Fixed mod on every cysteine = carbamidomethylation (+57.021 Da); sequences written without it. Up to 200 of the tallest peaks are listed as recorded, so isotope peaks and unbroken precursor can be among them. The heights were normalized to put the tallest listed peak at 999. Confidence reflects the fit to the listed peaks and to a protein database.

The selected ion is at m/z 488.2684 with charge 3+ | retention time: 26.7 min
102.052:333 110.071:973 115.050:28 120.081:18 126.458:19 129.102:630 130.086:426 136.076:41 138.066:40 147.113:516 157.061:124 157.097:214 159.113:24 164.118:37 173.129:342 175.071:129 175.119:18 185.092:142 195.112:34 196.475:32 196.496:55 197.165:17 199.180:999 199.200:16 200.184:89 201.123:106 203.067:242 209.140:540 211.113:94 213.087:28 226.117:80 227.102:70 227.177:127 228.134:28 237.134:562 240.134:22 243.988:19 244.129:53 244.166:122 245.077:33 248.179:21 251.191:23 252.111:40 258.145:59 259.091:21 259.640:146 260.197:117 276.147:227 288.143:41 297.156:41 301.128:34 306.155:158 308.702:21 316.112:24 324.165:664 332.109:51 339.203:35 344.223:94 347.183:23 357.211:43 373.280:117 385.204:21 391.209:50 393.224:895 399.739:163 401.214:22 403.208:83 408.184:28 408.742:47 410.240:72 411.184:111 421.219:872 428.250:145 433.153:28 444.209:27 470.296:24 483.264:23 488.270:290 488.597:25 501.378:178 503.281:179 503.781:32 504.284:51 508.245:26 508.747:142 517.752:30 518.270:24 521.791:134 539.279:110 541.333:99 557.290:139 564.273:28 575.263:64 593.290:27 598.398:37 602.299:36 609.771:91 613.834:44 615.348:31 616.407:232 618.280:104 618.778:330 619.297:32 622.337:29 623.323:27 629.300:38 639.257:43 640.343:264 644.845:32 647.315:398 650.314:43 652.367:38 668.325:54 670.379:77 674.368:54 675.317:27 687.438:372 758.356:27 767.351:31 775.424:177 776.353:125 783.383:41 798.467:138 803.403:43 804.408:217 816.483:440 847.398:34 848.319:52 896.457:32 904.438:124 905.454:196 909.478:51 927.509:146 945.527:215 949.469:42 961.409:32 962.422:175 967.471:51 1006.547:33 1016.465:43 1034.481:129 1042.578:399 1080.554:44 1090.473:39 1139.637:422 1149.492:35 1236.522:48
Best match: HVSPPEEADKLLK
How sure: almost certain
Calculated monoisotopic mass: 1461.7827 Da; Mass error: +0.4 ppm; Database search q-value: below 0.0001; Species: Sordaria macrospora; Residues whose order the peaks leave open: H1-V2
Peak annotations: 147.113 (y1) | 260.197 (y2) | 373.280 (y3) | 501.378 (y4) | 251.191 (y4++) | 616.407 (y5) | 308.702 (y5++) | 687.438 (y6) | 344.223 (y6++) | 816.483 (y7) | 408.742 (y7++) | 945.527 (y8) | 1042.578 (y9) | 521.791 (y9++) | 1139.637 (y10) | 613.834 (y11++) | 237.134 (b2) | 324.165 (b3) | 421.219 (b4) | 211.113 (b4++) | 518.270 (b5) | 259.640 (b5++) | 647.315 (b6) | 776.353 (b7) | 847.398 (b8) | 962.422 (b9) | 602.299 (b11++) | 129.102 (y1-H2O) | 130.086 (y1-NH3) | 598.398 (y5-H2O) | 798.467 (y7-H2O) | 399.739 (y7-H2O++) | 927.509 (y8-H2O) | 306.155 (b3-H2O) | 403.208 (b4-H2O) | 629.300 (b6-H2O) | 758.356 (b7-H2O) | 593.290 (b11-H2O++) | 209.140 (a2) | 393.224 (a4) | 488.270 (prec+++) | 157.097 (int(SP-CO)) | 185.092 (int(SP)) | 195.112 (int(PP)) | 199.180 (int(LL-CO)) | 227.102 (int(PE)) | 227.177 (int(LL)) | 244.129 (int(DK)) | 259.091 (int(EE)) | 316.112 (int(EAD)) | 357.211 (int(DKL)) | 411.184 (int(SPPE)) | 428.250 (int(ADKL)) | 444.209 (int(EADK)) | 470.296 (int(DKLL)) | 110.071 (H immonium) | 200.184 (int(LL-CO) iso1)

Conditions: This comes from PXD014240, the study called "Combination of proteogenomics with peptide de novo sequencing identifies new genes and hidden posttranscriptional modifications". The specimen is from Sordaria macrospora. Experimental condition: strain: R19027 (wild type); genotype: wild type; genome: PRJNA391581; material: mycelium; time: 7 days; medium: BMM liquid medium; method: trypsin digestion, pH 8. Cleaved with trypsin.